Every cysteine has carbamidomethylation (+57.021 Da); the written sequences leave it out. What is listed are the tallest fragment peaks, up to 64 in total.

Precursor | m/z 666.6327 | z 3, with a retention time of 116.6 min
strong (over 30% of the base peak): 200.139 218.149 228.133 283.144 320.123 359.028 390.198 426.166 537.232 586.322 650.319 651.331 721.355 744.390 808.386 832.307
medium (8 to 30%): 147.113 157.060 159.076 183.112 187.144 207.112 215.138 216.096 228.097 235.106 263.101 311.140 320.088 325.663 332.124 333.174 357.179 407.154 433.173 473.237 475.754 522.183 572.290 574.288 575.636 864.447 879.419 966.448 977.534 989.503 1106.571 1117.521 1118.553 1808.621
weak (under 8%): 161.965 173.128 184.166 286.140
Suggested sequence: YFDSFGDLSSASAIM(ox)GN(deam)AK
Estimated confidence: 0.99
Elemental formula: C87H128N20O32S
Theoretical neutral mass: 1996.8724 Da
Mass error: +1.9 ppm
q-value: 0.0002
Stretches of unproven order: Y1-F2, S4-D7, L8-S9
Explained peaks:
147.11	y1
218.15	y2
333.17	y3
390.20	y4
537.23	y5
650.32	y6
325.66	y6^2
721.36	y7
808.39	y8
879.42	y9
966.45	y10
311.14	b2
426.17	b3
832.31	b7
200.14	y2-H2O
473.24	y5-CH4SO
586.32	y6-CH4SO
744.39	y8-CH4SO
283.14	a2
159.08	int. SA
207.11	int. SF-CO
235.11	int. SF
263.10	int. FD
286.14	int. GDL
320.09	int. M(ox)GN(deam)
320.12	int. FGD
407.15	int. DSFG
433.17	int. IM(ox)GN(deam)

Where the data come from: Sample origin: Mus musculus. Recorded for this sample: strain: Pkd1 flox/flox; Pax8rtTA; TetOCre; material: primary kidney cell culture; extract: anti-Anks3 immunoprecipitate, 75 kDa gel band. Digestion of the proteins employed trypsin. Instrument of acquisition: Q Exactive Plus.